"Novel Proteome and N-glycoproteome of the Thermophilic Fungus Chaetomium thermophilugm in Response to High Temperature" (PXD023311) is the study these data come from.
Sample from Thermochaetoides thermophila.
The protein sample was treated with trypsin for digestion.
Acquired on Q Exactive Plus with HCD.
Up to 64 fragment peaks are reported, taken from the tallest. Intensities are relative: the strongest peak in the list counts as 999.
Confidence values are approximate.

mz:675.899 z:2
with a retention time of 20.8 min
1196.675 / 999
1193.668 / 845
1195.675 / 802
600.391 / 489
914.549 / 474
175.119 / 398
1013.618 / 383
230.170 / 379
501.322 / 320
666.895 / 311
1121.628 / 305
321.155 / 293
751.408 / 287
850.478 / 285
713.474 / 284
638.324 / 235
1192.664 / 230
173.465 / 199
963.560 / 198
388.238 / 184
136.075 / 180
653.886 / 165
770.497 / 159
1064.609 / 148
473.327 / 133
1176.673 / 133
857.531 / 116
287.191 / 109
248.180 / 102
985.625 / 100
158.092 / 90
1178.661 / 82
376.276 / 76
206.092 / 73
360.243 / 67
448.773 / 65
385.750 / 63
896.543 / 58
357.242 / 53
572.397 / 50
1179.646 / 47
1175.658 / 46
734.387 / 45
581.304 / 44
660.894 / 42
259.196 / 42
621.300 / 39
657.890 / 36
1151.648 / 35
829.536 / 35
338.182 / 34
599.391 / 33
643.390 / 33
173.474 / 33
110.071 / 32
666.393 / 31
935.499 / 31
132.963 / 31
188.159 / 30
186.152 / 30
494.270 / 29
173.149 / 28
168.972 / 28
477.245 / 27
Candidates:
* [+229.1629]-GTIVLGSGVYR (0.99)
Modified residues: a TMT 6/10/11-plex tag on the N-terminus; Formula: C58[13C]4H104N15[15N]O17; Theoretical neutral mass: 1349.7870 Da; Intensity explained: 57%; Backbone bonds with an ion: 10 of 10; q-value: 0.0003; Protein: Carbamoyl phosphate synthase arginine-specific large chain, mitochondrial (CTHT_0009410, G0S0B3); Location: 635-645; Protein's organism: Chaetomium thermophilum; Stretches of unproven order: none
Ions assigned:
1196.675 / 999 "?"
1193.668 / 845 "?"
1195.675 / 802 "?"
600.391 / 489 "b4"
914.549 / 474 "b8"
175.119 / 398 "y1"
1013.618 / 383 "b9"
230.170 / 379 "intact tag"
501.322 / 320 "b3"
666.895 / 311 "precursor-H2O++"
1121.628 / 305 "?"
321.155 / 293 "y2-NH3"
751.408 / 287 "y7"
850.478 / 285 "y8"
713.474 / 284 "b5"
638.324 / 235 "y6"
1192.664 / 230 "?"
173.465 / 199 "?"
963.560 / 198 "y9"
388.238 / 184 "b2"
136.075 / 180 "imm(Y)"
653.886 / 165 "?"
770.497 / 159 "b6"
1064.609 / 148 "y10"
473.327 / 133 "a3"
1176.673 / 133 "b10"
857.531 / 116 "b7"
287.191 / 109 "b1"
248.180 / 102 "?"
985.625 / 100 "a9"
158.092 / 90 "y1-NH3"
1178.661 / 82 "?"
376.276 / 76 "?"
206.092 / 73 "?"
360.243 / 67 "a2"
448.773 / 65 "?"
385.750 / 63 "?"
896.543 / 58 "b8-H2O"
357.242 / 53 "?"
572.397 / 50 "a4"
1179.646 / 47 "?"
1175.658 / 46 "?"
734.387 / 45 "y7-NH3"
581.304 / 44 "y5"
660.894 / 42 "?"
259.196 / 42 "a1"
621.300 / 39 "y6-NH3"
657.890 / 36 "?"
1151.648 / 35 "?"
829.536 / 35 "a7"
338.182 / 34 "y2"
599.391 / 33 "?"
643.390 / 33 "?"
173.474 / 33 "?"
110.071 / 32 "?"
666.393 / 31 "?"
935.499 / 31 "?"
132.963 / 31 "?"
188.159 / 30 "?"
186.152 / 30 "?"
494.270 / 29 "y4"
173.149 / 28 "?"
168.972 / 28 "?"
477.245 / 27 "y4-NH3"